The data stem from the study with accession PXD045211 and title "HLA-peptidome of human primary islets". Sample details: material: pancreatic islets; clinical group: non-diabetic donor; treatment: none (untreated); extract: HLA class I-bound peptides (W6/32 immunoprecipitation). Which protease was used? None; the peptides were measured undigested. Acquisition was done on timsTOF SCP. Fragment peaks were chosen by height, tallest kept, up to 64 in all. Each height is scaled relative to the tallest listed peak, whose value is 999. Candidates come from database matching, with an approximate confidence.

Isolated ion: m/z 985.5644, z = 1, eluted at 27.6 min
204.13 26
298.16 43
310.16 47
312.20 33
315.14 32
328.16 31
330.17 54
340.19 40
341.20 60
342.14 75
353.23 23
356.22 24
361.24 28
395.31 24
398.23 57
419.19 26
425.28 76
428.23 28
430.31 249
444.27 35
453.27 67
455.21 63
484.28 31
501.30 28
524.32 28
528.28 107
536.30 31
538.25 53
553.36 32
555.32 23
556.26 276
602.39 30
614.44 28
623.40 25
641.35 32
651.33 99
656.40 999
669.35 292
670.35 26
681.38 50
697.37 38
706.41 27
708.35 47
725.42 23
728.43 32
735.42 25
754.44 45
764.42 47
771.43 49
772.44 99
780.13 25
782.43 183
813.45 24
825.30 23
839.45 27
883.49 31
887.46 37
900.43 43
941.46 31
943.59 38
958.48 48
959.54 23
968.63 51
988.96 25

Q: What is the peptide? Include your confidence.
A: TIDPELLGK (near certain)

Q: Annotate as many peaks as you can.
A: y2 at 204.13, b3 at 330.17, internal PEL at 340.19, internal DPE at 342.14, internal ELL at 356.22, y4 at 430.31, internal PELL at 453.27, internal IDPE at 455.21, b5-H2O at 538.25, b5 at 556.26, a6 at 641.35, b6-H2O at 651.33, y6 at 656.40, b6 at 669.35, b6 M+1 at 670.35, a7 at 754.44, b7-H2O at 764.42, y7 at 771.43, b7 at 782.43, b8 at 839.45